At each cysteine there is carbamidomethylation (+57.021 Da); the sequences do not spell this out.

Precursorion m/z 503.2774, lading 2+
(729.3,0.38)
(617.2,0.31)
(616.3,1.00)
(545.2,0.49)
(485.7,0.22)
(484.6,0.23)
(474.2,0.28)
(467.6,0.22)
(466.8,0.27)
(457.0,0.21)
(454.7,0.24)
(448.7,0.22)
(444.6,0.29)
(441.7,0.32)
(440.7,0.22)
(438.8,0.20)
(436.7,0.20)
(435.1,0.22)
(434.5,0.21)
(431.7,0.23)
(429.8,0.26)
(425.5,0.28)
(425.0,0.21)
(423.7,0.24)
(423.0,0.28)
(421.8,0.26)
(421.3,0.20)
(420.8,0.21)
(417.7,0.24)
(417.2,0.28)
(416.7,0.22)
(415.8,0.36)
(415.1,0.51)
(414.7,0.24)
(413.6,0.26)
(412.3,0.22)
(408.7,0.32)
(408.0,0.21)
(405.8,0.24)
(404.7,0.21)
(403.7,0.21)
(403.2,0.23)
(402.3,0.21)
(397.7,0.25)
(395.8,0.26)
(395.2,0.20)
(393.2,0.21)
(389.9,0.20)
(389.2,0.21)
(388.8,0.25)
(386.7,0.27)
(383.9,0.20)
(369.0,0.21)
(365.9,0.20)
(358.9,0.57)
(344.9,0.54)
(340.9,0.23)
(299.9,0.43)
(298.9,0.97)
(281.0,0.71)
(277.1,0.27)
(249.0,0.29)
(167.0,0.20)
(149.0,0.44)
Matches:
1. EFIAAGNKR: 0.99
Elemental formula: C44H72N14O13
Precursor mass error: -0.1 ppm
Backbone bonds with an ion: 5 of 8
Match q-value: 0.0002
Taxon: Trichodesmium erythraeum
Precursor neutral mass: 1004.540 Da
Peaks accounted for:
m/z 249.0: a2
m/z 277.1: b2
m/z 417.2: y3
m/z 474.2: y4
m/z 545.2: y5
m/z 616.3: y6
m/z 617.2: y6 iso1
m/z 729.3: y7

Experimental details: The sample originates from Trichodesmium erythraeum IMS101. Experimental condition: strain: IMS101. Digestion: trypsin. Instrument used: Orbitrap Fusion. Fragment masses are of low resolution, good to about 0.5 m/z.